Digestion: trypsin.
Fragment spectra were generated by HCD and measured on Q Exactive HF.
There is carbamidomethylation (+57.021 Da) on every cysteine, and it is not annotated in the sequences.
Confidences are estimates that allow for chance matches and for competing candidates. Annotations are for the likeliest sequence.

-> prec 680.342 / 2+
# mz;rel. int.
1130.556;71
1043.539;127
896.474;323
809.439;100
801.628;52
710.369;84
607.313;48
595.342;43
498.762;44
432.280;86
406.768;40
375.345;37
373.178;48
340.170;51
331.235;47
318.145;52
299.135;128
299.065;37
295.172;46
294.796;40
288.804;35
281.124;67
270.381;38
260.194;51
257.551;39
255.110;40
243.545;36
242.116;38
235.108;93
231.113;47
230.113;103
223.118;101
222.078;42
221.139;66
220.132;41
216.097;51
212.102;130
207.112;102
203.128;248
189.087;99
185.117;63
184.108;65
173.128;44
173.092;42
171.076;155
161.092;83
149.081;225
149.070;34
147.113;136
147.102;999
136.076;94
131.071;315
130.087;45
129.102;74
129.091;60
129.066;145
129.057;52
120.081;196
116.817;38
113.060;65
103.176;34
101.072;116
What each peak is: 147.11 = y1, 260.19 = y2, 331.24 = y3, 432.28 = y4, 595.34 = y5, 710.37 = y6, 809.44 = y7, 896.47 = y8, 1043.54 = y9, 1130.56 = y10, 129.07 = b2, 230.11 = b3, 129.10 = y1-H2O, 130.09 = y1-NH3, 607.31 = y11-H2O(2+), 212.10 = b3-H2O, 299.14 = b4-H2O, 101.07 = a2, 120.08 = F immonium, 136.08 = Y immonium
Candidate: GATSFSVDYTAIK
Certainty: 99%
Alternative assignments: n/a
Modifications: none
Formula: C61H94N14O21
Theoretical neutral mass: 1358.6718 Da
Intensity explained: 36%
Specificity: one end was not made by the enzyme
Stretches of unproven order: G1-A2